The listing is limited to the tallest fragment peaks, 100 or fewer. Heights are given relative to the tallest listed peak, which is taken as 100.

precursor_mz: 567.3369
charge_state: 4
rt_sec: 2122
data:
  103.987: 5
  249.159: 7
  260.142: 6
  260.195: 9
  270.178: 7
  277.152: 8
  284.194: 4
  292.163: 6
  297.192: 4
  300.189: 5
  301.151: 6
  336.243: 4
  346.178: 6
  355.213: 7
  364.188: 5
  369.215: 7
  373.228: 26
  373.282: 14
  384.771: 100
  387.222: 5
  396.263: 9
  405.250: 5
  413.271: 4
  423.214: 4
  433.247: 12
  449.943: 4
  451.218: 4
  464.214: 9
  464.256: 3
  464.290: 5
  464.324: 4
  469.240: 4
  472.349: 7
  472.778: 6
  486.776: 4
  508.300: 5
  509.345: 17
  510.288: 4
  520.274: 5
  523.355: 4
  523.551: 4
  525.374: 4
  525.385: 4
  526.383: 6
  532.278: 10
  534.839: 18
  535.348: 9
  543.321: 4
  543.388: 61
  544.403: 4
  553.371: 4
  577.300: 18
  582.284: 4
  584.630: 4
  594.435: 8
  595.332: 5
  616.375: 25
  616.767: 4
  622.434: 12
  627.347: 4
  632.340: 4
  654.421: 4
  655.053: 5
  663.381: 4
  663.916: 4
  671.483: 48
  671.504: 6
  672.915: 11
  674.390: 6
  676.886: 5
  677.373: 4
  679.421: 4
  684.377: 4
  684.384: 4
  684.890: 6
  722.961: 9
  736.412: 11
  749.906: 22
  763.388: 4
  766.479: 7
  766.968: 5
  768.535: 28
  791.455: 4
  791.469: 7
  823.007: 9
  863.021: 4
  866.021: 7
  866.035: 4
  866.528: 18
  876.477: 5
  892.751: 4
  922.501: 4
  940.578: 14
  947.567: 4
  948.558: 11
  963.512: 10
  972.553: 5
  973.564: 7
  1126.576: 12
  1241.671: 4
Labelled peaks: 260.20 (y2); 373.28 (y3); 472.35 (y4); 543.39 (y5); 671.48 (y6); 336.24 (y6++); 768.54 (y7); 384.77 (y7++); 940.58 (y9); 534.84 (y10++); 616.38 (y11++); 672.92 (y12++); 866.02 (y16++); 947.57 (y17++); 260.14 (b2); 373.23 (b3); 736.41 (b6); 922.50 (b8); 749.91 (b13++); 866.53 (y8-NH3); 663.92 (y12-H2O++); 355.21 (b3-H2O); 292.16 (int(YK)); 297.19 (int(PKA)); 301.15 (int(KGD)); 346.18 (int(LYS-H2O)); 364.19 (int(LYS)); 387.22 (int(SLSV)); 396.26 (int(PKAV)); 405.25 (int(KLY)); 451.22 (int(YSLS)); 464.21 (int(YKGD)); 509.35 (int(PKAVL))
Potential peptides:
- MKLYSLSVLYKGDPKAVLLK [very high]
Mods: none | Chemical formula: C107H180N24O27S | Error: +0.6 ppm | Share of listed intensity explained: 58% | Bonds covered: 14 of 19 | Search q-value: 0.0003 | Measured neutral mass: 2265.318 Da

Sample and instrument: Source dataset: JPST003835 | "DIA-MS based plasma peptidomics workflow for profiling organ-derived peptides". Sample source (organism): Mus musculus. Conditions of this sample: material: hippocampus; extract: endogenous peptide extract. Protease: none. The data come from timsTOF HT.